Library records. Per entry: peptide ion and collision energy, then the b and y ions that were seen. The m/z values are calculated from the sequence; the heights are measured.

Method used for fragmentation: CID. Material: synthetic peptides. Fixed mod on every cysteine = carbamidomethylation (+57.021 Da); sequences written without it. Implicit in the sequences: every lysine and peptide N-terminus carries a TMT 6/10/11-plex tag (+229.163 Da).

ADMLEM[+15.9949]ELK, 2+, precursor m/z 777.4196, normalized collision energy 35
376.2757 : 25 [y1+]
416.2343 : 100 [b2+]
489.3598 : 50 [y2+]
660.3588 : 25 [b4+]
789.4014 : 50 [b5+]
1065.4794 : 25 [b7+]
1138.6050 : 75 [y7+]

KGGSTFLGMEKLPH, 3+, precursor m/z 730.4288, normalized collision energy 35
253.1295 : 6 [y2+]
362.2394 : 2 [y4++]
366.2136 : 1 [y3+]
394.7552 : 2 [b4++]
445.2790 : 5 [b5++]
518.8132 : 19 [b6++]
520.7916 : 4 [y7++]
575.3552 : 12 [b7++]
577.3337 : 3 [y8++]
587.4281 : 2 [b1+]
603.8660 : 19 [b8++]
669.3862 : 7 [b9++]
701.4710 : 4 [b3+]
723.4715 : 3 [y4+]
733.9075 : 2 [b10++]
788.5031 : 4 [b4+]
801.9292 : 1 [y13++]
852.5141 : 4 [y5+]
889.5507 : 2 [b5+]
912.5364 : 40 [b11++]
969.0785 : 100 [b12++]
983.5546 : 3 [y6+]
1017.6049 : 15 [b13++]
1036.6191 : 3 [b6+]
1040.5760 : 11 [y7+]
1149.7032 : 3 [b7+]
1153.6600 : 2 [y8+]
1206.7247 : 2 [b8+]

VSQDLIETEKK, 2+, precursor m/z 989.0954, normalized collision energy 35
329.2386 : 9 [b1+]
376.2757 : 8 [y1+]
416.2707 : 6 [b2+]
544.3292 : 7 [b3+]
546.8369 : 2 [y5++]
603.3789 : 2 [y6++]
659.3562 : 100 [b4+]
659.9210 : 28 [y7++]
717.4344 : 4 [y8++]
733.5336 : 37 [y2+]
772.4402 : 31 [b5+]
781.4637 : 2 [y9++]
801.4612 : 11 [b10++]
824.9797 : 21 [y10++]
862.5762 : 11 [y3+]
885.5243 : 25 [b6+]
963.6239 : 37 [y4+]
1014.5669 : 25 [b7+]
1092.6665 : 34 [y5+]
1115.6146 : 5 [b8+]
1205.7506 : 21 [y6+]
1244.6571 : 14 [b9+]
1318.8346 : 52 [y7+]
1433.8616 : 10 [y8+]
1561.9202 : 3 [y9+]
1601.9150 : 6 [b10+]
1648.9521 : 19 [y10+]

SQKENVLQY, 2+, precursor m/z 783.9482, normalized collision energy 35
466.2843 : 5 [b4++]
523.3057 : 21 [b5++]
572.8400 : 31 [b6++]
629.3820 : 55 [b7++]
693.4113 : 100 [b8++]
765.3777 : 1 [y6+]
802.5187 : 1 [b3+]
931.5613 : 3 [b4+]
1045.6042 : 3 [b5+]
1122.6356 : 1 [y7+]
1144.6726 : 5 [b6+]
1257.7567 : 7 [b7+]

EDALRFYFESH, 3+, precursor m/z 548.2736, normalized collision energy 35
156.0768 : 2 [y1+]
243.1088 : 9 [y2+]
359.2128 : 1 [b1+]
407.7346 : 4 [b5++]
415.1794 : 2 [y6++]
474.2397 : 24 [b2+]
481.2689 : 1 [b6++]
493.2299 : 3 [y7++]
519.2198 : 5 [y4+]
562.8005 : 5 [b7++]
585.2905 : 26 [y9++]
636.3347 : 13 [b8++]
642.8040 : 2 [y10++]
658.3609 : 2 [b4+]
682.2831 : 2 [y5+]
700.8560 : 100 [b9++]
744.3721 : 92 [b10++]
829.3515 : 2 [y6+]